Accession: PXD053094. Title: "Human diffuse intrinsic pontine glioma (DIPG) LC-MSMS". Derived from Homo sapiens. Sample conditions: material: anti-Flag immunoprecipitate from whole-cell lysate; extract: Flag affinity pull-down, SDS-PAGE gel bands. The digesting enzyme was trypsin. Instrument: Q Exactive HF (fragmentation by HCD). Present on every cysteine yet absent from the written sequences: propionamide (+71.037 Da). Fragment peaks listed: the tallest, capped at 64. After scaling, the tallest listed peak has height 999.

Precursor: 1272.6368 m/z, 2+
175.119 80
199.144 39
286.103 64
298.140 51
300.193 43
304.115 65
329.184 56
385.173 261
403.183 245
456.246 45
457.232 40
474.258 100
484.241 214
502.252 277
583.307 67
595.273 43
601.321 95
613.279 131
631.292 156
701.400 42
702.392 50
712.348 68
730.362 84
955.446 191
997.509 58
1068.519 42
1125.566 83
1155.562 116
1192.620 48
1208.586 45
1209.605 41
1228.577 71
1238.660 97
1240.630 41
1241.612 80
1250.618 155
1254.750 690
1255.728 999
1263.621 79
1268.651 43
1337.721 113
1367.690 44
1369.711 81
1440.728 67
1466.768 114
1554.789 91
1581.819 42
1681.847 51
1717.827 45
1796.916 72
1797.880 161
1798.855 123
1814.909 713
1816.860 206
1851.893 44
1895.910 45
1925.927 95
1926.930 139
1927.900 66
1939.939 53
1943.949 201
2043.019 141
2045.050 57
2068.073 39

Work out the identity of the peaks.
1814.909: y16
502.252: b5
385.173: b4-H2O
403.183: b4
484.241: b5-H2O
1943.949: y17
955.446: y8
1797.880: y16-NH3
1250.618: y11-H2O
2043.019: y18
1926.930: y17-NH3
1155.562: y10
474.258: a5
1925.927: y17-H2O
601.321: b6
1554.789: y14
730.362: b7
1369.711: y12
1263.621: prec-H2O++
1796.916: y16-H2O
712.348: b7-H2O
1440.728: y13
583.307: b6-H2O
304.115: internal SDT
286.103: internal SDT-H2O
456.246: internal LVEN
1717.827: y15
300.193: internal TVV
1268.651: y11
1068.519: y9
199.144: internal VV

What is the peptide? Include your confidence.
VSDTVVEPYNATLSIHQLVENTD (99%)

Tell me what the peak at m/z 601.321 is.
The peak at m/z 601.321 belongs to b6, i.e. the first 6 residues (VSDTVV), charge 1+.

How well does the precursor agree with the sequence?
By calculation the m/z is 1272.6268, which means an error of +7.8 ppm.